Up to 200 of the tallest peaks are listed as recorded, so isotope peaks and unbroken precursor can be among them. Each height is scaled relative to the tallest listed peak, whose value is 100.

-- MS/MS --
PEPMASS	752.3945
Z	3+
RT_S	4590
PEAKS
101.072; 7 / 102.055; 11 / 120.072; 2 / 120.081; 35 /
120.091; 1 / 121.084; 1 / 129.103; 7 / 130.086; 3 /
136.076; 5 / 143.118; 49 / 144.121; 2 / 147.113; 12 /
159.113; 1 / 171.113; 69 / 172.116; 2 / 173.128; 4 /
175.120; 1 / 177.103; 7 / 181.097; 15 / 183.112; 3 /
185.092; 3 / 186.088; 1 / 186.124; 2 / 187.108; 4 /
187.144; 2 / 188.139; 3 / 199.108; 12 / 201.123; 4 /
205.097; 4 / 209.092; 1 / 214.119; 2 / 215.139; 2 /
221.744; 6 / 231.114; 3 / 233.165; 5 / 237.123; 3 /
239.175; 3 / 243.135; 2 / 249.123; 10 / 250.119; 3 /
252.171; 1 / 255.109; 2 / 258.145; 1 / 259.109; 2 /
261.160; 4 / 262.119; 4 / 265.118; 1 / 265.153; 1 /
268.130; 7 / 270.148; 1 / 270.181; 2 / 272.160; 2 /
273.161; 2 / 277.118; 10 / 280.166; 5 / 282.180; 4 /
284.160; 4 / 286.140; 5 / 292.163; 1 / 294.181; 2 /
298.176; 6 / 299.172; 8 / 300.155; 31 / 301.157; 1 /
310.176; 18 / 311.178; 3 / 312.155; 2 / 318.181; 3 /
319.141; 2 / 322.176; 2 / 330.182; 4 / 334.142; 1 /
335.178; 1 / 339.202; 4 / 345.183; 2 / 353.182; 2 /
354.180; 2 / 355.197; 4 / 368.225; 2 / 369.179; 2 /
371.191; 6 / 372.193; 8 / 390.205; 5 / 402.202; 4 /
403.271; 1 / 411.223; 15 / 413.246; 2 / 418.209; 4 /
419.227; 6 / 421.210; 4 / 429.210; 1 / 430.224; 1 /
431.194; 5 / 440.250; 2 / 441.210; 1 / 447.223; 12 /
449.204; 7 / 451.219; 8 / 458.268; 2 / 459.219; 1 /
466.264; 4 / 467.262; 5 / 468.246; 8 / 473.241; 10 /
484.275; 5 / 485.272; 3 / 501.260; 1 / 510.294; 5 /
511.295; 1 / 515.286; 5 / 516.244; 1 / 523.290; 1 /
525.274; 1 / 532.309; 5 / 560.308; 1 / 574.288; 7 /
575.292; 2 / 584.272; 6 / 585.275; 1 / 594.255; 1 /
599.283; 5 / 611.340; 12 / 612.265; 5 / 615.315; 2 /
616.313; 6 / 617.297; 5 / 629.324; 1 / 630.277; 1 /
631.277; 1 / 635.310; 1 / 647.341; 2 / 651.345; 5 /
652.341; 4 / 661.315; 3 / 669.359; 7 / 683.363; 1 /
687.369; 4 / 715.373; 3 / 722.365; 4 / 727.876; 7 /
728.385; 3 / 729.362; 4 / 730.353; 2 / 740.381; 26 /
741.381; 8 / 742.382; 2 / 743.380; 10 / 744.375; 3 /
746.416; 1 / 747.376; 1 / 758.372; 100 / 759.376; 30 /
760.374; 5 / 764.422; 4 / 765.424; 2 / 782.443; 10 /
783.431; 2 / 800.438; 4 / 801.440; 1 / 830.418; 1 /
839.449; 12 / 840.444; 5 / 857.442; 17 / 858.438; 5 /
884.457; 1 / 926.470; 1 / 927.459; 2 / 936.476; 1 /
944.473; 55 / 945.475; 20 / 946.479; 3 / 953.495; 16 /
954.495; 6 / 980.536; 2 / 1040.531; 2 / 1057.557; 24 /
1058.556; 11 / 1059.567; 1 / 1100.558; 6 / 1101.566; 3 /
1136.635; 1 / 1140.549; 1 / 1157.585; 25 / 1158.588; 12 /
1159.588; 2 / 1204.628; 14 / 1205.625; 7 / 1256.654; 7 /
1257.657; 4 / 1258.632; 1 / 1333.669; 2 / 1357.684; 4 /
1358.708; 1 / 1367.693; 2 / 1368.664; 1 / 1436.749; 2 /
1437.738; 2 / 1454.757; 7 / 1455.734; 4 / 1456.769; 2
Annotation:
y1 +K: 147.113
y2 +Y: 310.176
y3 +T: 411.223
y4 +V: 510.294
y5 +T: 611.340
y6 +E: 740.381
y7 +V: 839.449
y8 +N: 953.495
y9 +F: 1100.558
y10 +G: 1157.585
y11 +V: 1256.654
y13 +PT: 1454.757
y13++: 727.876
b2 +LG: 171.113
b3 +Q: 299.172
b5 +SV: 485.272
b7 +TT: 687.369
y1-H2O: 129.103
y1-NH3: 130.086
y6-H2O: 722.365
y8-NH3: 936.476
y10-NH3: 1140.549
y13-H2O: 1436.749
b4-NH3: 369.179
b5-H2O: 467.262
b5-NH3: 468.246
b7-H2O: 669.359
b8-H2O: 782.443
b8-NH3: 783.431
b10-H2O: 980.536
b12-H2O: 1136.635
a2: 143.118
TVG internal: 258.145
PTV-H2O internal: 280.166
PTV internal: 298.176
GFN internal: 319.141
PTVG internal: 355.197
VGFN internal: 418.209
PTVGFN internal: 616.313
imm(Q): 101.072
imm(E): 102.055
imm(F): 120.081
imm(Y): 136.076
imm(F) iso1: 121.084
a2 iso1: 144.121
b2 iso1: 172.116
y2 iso1: 311.178
y4 iso1: 511.295
y6 iso1: 741.381
y6 iso2: 742.382
y8 iso1: 954.495
y9 iso1: 1101.566
y10 iso1: 1158.588
y10 iso2: 1159.588
y11 iso1: 1257.657
Best match: LGQSVTTIPTVGFNVETVTYK via the M+1 peak - fairly high, 90%
PTMs: none; Theoretical neutral mass: 2253.1893 Da; Matched intensity: 40%; Organism: Homo sapiens; Precursor neutral mass: 2254.162 Da (M+1 peak); Order not fixed by the main ion series: L1-G2, S4-V5, P9-T10
Probably mixed in: GLEFLSVPSTYYK, 2+, precursor 752.39. Ions: b3 300.155, b4 447.223, y3 473.241, b5 560.308, y4 574.288, b6 647.341, y5 661.315, y6 758.372, y7 857.442, y8 944.473, y9 1057.557, y10 1204.628, y11 1333.669

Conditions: Taxon: Homo sapiens. The sample: material: liver tissue; method: LC-MS/MS, Q Exactive HF. The enzyme used for digestion was trypsin. Fragmentation by HCD.